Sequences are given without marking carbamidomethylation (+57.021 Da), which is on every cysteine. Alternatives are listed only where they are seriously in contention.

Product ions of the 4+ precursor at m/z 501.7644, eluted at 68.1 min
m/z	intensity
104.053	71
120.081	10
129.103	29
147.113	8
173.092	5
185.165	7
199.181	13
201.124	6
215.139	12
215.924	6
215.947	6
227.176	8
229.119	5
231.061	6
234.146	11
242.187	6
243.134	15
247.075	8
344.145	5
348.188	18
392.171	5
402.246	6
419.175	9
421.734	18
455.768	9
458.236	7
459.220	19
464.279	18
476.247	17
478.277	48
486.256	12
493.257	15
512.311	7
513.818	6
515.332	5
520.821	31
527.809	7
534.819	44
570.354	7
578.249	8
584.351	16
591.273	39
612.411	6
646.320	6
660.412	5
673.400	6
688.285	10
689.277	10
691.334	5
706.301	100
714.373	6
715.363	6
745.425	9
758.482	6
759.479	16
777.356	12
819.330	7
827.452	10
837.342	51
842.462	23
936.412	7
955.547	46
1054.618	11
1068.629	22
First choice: IKKLEDDILVMDDQNSK
Est. probability: 99%
Not ruled out: none found
PTMs: none
Elemental formula: C85H146N22O31S
Source protein: Myosin-11 (Myh11, O08638)
Location: 980-996
Fragment annotation:
* 147.11 = y1
* 234.15 = y2
* 348.19 = y3
* 476.25 = y4
* 591.27 = y5
* 706.30 = y6
* 837.34 = y7
* 419.18 = y7 2+
* 936.41 = y8
* 242.19 = b2
* 612.41 = b5
* 842.46 = b7
* 421.73 = b7 2+
* 955.55 = b8
* 478.28 = b8 2+
* 1068.63 = b9
* 534.82 = b9 2+
* 584.35 = b10 2+
* 129.10 = y1-H2O
* 458.24 = y4-H2O
* 459.22 = y4-NH3
* 688.29 = y6-H2O
* 689.28 = y6-NH3
* 819.33 = y7-H2O
* 199.18 = int. IL-CO
* 201.12 = int. DI-CO
* 215.14 = int. LE-CO
* 227.18 = int. IL
* 229.12 = int. DI
* 231.06 = int. DD
* 243.13 = int. LE
* 247.08 = int. MD
* 344.15 = int. DDI
* 486.26 = int. KLED
* 104.05 = M immonium

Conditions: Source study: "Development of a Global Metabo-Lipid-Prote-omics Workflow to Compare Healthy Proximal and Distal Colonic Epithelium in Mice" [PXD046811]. Organism of origin: Mus musculus. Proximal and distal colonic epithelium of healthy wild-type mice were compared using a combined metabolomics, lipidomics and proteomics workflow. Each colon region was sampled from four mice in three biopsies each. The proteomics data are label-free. Recorded for this sample: genotype: wild type; health: healthy. Protein cleavage by trypsin. Instrument = Q Exactive HF-X; fragmentation = HCD.